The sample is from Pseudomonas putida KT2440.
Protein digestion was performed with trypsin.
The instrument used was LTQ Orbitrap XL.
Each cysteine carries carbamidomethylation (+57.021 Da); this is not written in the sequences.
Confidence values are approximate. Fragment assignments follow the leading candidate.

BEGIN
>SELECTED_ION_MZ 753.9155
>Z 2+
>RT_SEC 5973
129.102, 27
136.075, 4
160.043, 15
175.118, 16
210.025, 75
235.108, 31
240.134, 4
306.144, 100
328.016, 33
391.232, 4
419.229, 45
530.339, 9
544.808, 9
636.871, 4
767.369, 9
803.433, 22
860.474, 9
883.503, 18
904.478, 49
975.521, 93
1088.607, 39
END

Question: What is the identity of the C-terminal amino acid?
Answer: That is arginine (R).

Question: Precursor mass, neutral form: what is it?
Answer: 1505.816 Da = 2 × (m/z − 1.00728).

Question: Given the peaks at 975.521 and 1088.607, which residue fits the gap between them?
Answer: The observed gap, 113.086, agrees with the residue mass of leucine or isoleucine (L/I), 113.084.

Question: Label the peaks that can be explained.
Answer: 136.075 Imm-Y, 175.118 y1, 235.108 b2, 306.144 b3, 391.232 a4, 419.229 b4, 530.339 y5, 544.808 y11²⁺, 636.871 y13²⁺, 803.433 y8, 904.478 y9, 975.521 y10, 1088.607 y11

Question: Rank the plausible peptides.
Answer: AYALLATSADKGAVR (prob. 0.99)

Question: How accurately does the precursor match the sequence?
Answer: Expected m/z 753.9174; deviation -2.5 ppm.